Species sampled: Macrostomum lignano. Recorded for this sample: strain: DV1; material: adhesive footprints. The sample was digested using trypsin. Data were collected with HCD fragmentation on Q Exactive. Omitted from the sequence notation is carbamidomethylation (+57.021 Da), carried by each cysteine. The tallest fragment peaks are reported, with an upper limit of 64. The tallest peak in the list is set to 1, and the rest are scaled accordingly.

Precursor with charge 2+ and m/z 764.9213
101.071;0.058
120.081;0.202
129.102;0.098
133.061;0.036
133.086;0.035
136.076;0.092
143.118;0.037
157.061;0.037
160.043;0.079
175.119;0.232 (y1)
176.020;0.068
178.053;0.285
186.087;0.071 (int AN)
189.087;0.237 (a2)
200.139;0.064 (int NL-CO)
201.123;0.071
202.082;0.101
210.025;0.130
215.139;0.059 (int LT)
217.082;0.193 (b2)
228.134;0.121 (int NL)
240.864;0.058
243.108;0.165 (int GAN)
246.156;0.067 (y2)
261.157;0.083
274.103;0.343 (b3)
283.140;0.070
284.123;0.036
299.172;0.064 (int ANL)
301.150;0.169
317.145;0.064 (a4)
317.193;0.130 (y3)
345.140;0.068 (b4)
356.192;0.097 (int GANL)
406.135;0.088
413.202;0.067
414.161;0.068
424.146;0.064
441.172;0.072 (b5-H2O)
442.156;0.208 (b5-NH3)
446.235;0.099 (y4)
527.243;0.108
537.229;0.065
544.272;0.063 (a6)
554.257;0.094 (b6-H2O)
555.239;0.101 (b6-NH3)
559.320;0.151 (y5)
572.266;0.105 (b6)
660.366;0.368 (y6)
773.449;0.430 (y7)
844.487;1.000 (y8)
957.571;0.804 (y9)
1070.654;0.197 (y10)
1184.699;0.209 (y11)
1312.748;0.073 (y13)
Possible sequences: {"SEGANLLALTIEAAR": 0.99}
Precursor error: +1.6 ppm
Order not fixed by the main ion series: S1-E2